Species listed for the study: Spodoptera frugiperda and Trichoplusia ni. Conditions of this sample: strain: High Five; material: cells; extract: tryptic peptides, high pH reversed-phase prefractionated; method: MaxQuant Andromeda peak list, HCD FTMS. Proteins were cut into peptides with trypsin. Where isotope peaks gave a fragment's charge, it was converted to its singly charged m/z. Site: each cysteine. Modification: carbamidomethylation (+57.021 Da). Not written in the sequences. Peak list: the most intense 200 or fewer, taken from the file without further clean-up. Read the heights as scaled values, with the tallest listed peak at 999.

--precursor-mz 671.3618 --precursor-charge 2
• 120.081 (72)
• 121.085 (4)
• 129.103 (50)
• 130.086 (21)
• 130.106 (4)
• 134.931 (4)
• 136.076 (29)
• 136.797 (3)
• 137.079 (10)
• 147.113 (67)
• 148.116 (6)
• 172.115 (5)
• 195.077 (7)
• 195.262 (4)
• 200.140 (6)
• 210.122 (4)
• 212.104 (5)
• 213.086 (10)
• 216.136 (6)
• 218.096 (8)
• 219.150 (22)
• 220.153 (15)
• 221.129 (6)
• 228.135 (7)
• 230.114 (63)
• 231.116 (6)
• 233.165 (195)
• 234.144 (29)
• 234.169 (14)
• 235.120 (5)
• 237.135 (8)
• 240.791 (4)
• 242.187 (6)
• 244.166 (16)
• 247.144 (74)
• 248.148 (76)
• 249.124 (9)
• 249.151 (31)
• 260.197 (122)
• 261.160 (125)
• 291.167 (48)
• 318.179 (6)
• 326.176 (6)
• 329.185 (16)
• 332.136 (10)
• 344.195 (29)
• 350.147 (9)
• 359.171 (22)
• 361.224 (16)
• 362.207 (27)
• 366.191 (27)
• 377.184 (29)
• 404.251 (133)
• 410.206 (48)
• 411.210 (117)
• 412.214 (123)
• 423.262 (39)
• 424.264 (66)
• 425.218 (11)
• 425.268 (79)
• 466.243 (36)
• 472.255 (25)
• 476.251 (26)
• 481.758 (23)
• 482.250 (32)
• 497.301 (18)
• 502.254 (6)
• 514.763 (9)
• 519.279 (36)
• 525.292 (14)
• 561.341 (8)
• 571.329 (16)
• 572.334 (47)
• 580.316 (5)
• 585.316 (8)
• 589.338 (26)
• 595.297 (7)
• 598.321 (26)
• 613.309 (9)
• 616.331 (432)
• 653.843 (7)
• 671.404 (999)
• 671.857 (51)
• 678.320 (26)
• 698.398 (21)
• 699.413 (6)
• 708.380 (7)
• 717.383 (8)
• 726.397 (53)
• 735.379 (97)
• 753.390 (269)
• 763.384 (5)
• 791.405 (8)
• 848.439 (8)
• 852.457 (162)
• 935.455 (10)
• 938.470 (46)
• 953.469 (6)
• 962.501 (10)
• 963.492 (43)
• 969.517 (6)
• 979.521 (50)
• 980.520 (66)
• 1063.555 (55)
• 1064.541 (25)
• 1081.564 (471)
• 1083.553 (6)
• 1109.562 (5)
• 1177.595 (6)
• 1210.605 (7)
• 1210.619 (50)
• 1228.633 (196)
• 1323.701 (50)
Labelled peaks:
m/z 147.11: y1 +K
m/z 234.14: y2 +S
m/z 291.17: y3 +G
m/z 404.25: y4 +L
m/z 519.28: y5 +D
m/z 616.33: y6 +P
m/z 753.39: y7 +H
m/z 852.46: y8 +V
m/z 980.52: y9 +Q
m/z 1081.56: y10 +T
m/z 1228.63: y11 +F
m/z 261.16: b2 +IF
m/z 362.21: b3 +T
m/z 589.34: b5 +QV
m/z 726.40: b6 +H
m/z 938.47: b8 +PD
m/z 129.10: y1-H2O
m/z 130.09: y1-NH3
m/z 216.14: y2-H2O
m/z 502.25: y5-NH3
m/z 735.38: y7-H2O
m/z 962.50: y9-H2O
m/z 963.49: y9-NH3
m/z 481.76: y9-H2O++
m/z 482.25: y9-NH3++
m/z 1063.56: y10-H2O
m/z 1064.54: y10-NH3
m/z 1210.62: y11-H2O
m/z 344.20: b3-H2O
m/z 472.26: b4-H2O
m/z 571.33: b5-H2O
m/z 708.38: b6-H2O
m/z 1177.60: b11-H2O
m/z 233.17: a2
m/z 561.34: a5
m/z 698.40: a6
m/z 200.14: internal QV-CO
m/z 212.10: internal TQ-H2O
m/z 213.09: internal PD
m/z 221.13: internal FT-CO
m/z 228.14: internal QV
m/z 230.11: internal TQ
m/z 235.12: internal HP
m/z 237.14: internal VH
m/z 249.12: internal FT
m/z 329.19: internal TQV
m/z 350.15: internal HPD
m/z 359.17: internal FTQ-H2O
m/z 377.18: internal FTQ
m/z 466.24: internal TQVH
m/z 476.25: internal FTQV
m/z 120.08: imm. F
m/z 121.09: imm. F M+1
m/z 130.11: y1-H2O M+1
m/z 148.12: y1 M+1
m/z 231.12: internal TQ M+1
m/z 234.17: a2 M+1
Call: IFTQVHPDLGSK
Match probability: 0.99
Not ruled out: nothing close
Molecular formula: C61H96N16O18 | Intensity explained: 58% | Backbone bonds with an ion: 11 of 11 | Order taken from the database: none